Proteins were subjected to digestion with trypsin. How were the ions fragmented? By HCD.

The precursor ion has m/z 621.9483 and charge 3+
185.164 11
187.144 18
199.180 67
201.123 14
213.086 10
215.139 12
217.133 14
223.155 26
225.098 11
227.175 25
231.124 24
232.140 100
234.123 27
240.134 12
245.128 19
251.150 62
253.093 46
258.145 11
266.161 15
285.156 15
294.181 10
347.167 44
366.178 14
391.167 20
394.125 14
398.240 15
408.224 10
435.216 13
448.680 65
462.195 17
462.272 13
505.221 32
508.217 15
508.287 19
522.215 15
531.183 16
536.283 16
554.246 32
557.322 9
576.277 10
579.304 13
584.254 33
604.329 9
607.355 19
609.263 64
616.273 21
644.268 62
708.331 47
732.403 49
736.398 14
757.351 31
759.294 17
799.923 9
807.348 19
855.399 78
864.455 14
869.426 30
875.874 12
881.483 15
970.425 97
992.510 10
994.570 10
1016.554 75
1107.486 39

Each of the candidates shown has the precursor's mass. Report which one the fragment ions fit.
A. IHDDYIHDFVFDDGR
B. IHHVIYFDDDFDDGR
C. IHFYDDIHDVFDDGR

Answer: A

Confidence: 99%
Labelled peaks: y2 at 232.14 | y8 at 970.43 | y7 at 855.40 | y5 at 609.26 | b5 at 644.27 | b2 at 251.15 | y6 at 708.33 | HD internal at 253.09 | y3 at 347.17 | y9 at 1107.49 | y14+++ at 584.25 | b8++ at 505.22 | y9++ at 554.25 | b6 at 757.35 | a2 at 223.16 | p-NH3+++ at 616.27 | y13++ at 807.35 | y4 at 462.20 | HDDY internal at 531.18 | b3 at 366.18 | DDY internal at 394.13 | y14++ at 875.87 | HD-CO internal at 225.10